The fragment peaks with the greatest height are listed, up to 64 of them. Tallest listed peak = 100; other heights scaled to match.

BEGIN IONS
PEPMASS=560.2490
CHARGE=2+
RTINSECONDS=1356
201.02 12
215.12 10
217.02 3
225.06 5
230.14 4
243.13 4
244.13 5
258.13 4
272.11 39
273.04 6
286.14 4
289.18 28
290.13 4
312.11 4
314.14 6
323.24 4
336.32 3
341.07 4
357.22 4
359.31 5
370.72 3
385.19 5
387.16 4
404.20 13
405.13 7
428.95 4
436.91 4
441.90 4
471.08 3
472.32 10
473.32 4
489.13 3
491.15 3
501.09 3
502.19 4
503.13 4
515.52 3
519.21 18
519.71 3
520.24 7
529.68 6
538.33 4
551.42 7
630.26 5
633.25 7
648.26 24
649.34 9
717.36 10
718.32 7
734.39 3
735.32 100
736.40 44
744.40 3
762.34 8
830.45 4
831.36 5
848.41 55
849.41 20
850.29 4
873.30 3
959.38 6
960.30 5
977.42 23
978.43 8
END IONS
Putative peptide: AAELSEDDNR
Confidence in the match: very strong, 99%
Modified residues: none
Chemical formula: C43H70N14O21
Calculated monoisotopic mass: 1118.4840 Da
Precursor mass error: -0.5 ppm
Share of listed intensity explained: 69%
Bonds covered: 7 of 9
Measured neutral mass: 1118.483 Da
Peptide ends: one end was not made by the enzyme
Assignments: 735.32 [y6] | 848.41 [y7] | 736.40 [y6 iso1] | 272.11 [b3] | 289.18 [y2] | 648.26 [y5] | 977.42 [y8] | 849.41 [y7 iso1] | 519.21 [y4] | 404.20 [y3] | 472.32 [b5] | 717.36 [y6-H2O] | 649.34 [y5 iso1] | 978.43 [y8 iso1] | 959.38 [y8-H2O] | 244.13 [a3] | 385.19 [b4] | 630.26 [y5-H2O] | 502.19 [y4-NH3] | 357.22 [a4] | 473.32 [b5 iso1] | 830.45 [y7-H2O] | 387.16 [y3-NH3]

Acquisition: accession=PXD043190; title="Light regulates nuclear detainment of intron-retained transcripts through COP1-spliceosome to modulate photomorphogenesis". Sample species: Arabidopsis thaliana. Experimental condition: genotype: DCS6 overexpression (YFP tag); treatment: immunoprecipitation bait DCS6 (YFP tag). Peptides were produced with trypsin as the protease. The instrument was Orbitrap Fusion, and the fragmentation method was HCD. Expect fragment mass errors of up to 0.5 m/z.